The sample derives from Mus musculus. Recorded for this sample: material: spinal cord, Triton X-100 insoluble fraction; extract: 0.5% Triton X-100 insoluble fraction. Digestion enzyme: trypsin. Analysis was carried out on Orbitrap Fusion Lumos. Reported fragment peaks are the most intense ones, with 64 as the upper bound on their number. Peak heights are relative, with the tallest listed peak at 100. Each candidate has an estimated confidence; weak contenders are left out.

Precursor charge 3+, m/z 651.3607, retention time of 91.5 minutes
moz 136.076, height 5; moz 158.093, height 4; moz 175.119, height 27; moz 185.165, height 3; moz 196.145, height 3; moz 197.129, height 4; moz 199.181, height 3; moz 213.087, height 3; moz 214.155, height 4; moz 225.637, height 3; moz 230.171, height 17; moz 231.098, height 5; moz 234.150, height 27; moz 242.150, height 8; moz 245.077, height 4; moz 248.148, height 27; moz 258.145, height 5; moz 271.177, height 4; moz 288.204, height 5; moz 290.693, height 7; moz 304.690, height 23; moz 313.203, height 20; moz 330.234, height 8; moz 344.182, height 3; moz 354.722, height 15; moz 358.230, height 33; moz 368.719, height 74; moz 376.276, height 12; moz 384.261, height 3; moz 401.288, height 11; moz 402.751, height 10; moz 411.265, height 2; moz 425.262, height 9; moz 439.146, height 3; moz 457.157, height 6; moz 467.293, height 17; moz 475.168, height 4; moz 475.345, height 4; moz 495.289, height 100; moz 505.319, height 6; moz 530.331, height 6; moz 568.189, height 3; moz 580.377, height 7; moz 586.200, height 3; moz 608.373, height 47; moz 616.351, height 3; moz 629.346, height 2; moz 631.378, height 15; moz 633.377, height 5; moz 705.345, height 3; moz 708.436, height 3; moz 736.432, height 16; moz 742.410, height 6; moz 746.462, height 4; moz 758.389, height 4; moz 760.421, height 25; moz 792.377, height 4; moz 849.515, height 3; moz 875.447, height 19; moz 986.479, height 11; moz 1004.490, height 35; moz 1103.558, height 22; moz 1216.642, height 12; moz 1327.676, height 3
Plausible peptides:
1. [+229.1629]-QHLQLVEDETELLR | near certain, 99%
Mods: a TMT 6/10/11-plex tag on the N-terminus
Error: +1.3 ppm
Share of listed intensity explained: 79%
Cleavages seen: 13 of 13
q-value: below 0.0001
Protein's organism: Mus musculus
Measured neutral mass: 1951.060 Da
Order taken from the database: none
Annotation:
| m/z | ion |
|---|---|
| 158.093 | y1-NH3 |
| 175.119 | y1 |
| 213.087 | int(ET-H2O) |
| 214.155 | int(LQ-CO) |
| 230.171 | tag ion |
| 231.098 | int(ET) |
| 242.150 | int(LQ) |
| 245.077 | int(ED) |
| 248.148 | b2^2 |
| 271.177 | y2-NH3 |
| 288.204 | y2 |
| 304.690 | b3^2 |
| 330.234 | a1 |
| 344.182 | int(TEL) |
| 358.230 | b1 |
| 368.719 | b4^2 |
| 384.261 | y3-NH3 |
| 401.288 | y3 |
| 425.262 | b5^2 |
| 467.293 | a2 |
| 475.168 | int(EDET) |
| 495.289 | b2 |
| 530.331 | y4 |
| 580.377 | a3 |
| 608.373 | b3 |
| 631.378 | y5 |
| 708.436 | a4 |
| 736.432 | b4 |
| 742.410 | y6-H2O |
| 760.421 | y6 |
| 849.515 | b5 |
| 875.447 | y7 |
| 986.479 | y8-H2O |
| 1004.490 | y8 |
| 1103.558 | y9 |
| 1216.642 | y10 |
| 1327.676 | y11-NH3 |